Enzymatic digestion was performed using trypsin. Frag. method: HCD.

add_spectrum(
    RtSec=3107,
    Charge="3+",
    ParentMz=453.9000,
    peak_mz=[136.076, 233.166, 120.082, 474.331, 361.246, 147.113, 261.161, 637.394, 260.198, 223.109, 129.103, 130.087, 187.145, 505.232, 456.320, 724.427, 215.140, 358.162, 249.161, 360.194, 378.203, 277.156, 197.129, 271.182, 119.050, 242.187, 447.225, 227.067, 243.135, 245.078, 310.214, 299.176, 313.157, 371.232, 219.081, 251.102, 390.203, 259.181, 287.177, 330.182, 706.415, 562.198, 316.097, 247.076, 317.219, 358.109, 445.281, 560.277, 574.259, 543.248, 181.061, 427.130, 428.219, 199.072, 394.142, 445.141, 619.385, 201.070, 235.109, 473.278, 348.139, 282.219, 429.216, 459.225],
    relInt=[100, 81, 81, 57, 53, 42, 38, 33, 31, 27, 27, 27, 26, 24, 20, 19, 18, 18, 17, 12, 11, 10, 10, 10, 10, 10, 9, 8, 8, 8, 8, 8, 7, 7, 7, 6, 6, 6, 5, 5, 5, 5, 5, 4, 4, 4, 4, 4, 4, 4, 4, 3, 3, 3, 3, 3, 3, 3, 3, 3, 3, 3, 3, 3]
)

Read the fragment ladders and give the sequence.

Neutral mass 1358.678 Da (precursor m/z 453.9000, 3+).

y series, read from the C-terminus, starting from water plus a proton (19.018):
y1 147.113: +128.095 = K
y2 260.198: +113.085 = L/I
y3 361.246: +101.048 = T
y4 474.331: +113.085 = L/I
y5 637.394: +163.063 = Y
y6 724.427: +87.033 = S
Between the last y ion and the whole peptide (MH+): 635.26 = an unassigned stretch

Beginning at a proton (1.007), read the b ions from the N-terminus:
b2 261.161: +260.154 = a gap that fits F + L/I (order open)
b3 390.203: +129.042 = E
b4 505.232: +115.029 = D

The complement of y 724.427 lies 131.03 from b 505.232: M

Combined: <gap 260.154>EDMSYLTLK. These steps give only the mass of each gap. Each L may be isoleucine.

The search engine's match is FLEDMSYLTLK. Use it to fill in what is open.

The gap of 260.154 is FL, calculated 260.152.
Total: 1358.679 Da calculated, 1358.678 Da from the precursor.

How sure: confident
Peak labels: 147.113: y1, 260.198: y2, 361.246: y3, 474.331: y4, 637.394: y5, 724.427: y6, 261.161: b2, 390.203: b3, 505.232: b4, 129.103: y1-18, 130.087: y1-17, 242.187: y2-18, 456.320: y4-18, 619.385: y5-18, 706.415: y6-18, 233.166: a2, 187.145: LT-28 internal, 197.129: LT-18 internal, 201.070: MS-18 internal, 215.140: LT internal, 219.081: MS internal, 223.109: SY-28 internal, 227.067: ED-18 internal, 243.135: LE internal, 245.078: ED internal, 247.076: DM internal, 249.161: YL-28 internal, 251.102: SY internal, 277.156: YL internal, 358.162: LED internal, 360.194: YLT-18 internal, 378.203: YLT internal, 120.082: immonium F, 136.076: immonium Y